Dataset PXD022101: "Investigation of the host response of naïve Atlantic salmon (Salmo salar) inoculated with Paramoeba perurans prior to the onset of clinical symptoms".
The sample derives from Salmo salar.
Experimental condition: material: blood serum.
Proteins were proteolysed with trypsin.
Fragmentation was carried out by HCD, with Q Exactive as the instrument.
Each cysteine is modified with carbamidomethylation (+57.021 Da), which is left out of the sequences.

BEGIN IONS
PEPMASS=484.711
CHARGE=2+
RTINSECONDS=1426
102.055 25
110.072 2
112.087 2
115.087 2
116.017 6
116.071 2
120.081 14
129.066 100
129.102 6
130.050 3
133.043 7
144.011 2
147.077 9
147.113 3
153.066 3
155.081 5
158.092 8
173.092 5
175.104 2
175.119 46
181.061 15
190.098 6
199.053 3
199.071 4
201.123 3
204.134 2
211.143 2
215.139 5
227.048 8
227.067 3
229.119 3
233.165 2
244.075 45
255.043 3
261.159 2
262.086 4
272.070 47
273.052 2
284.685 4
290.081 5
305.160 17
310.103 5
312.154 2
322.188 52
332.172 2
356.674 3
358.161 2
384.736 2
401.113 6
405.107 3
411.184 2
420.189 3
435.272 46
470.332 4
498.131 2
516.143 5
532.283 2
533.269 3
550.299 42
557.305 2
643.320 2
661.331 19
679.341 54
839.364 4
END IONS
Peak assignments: 679.341 -> y5+, 322.188 -> y2+, 272.070 -> b2-H2O+, 175.119 -> y1+, 435.272 -> y3+, 550.299 -> y4+, 102.055 -> a1+, 661.331 -> y5-H2O+, 305.160 -> y2-NH3+, 120.081 -> imm F, 158.092 -> y1-NH3+, 133.043 -> imm C(cam), 401.113 -> b3-H2O+, 516.143 -> b4-H2O+, 290.081 -> b2+, 839.364 -> y6+, 262.086 -> a2+, 201.123 -> internal-DI-CO, 420.189 -> y6++, 533.269 -> y4-NH3+, 405.107 -> internal-CED, 229.119 -> internal-DI, 358.161 -> internal-EDI, 112.087 -> imm R-NH3, 233.165 -> internal-IF-CO, 261.159 -> internal-IF, 532.283 -> y4-H2O+, 411.184 -> y6-H2O++
Putative IDs:
- ECEDIFR, firm
Molecular formula: C40H61N11O15S
Matched intensity: 60%
Bonds covered: 6 of 6
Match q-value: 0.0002
Taxon: Salmo salar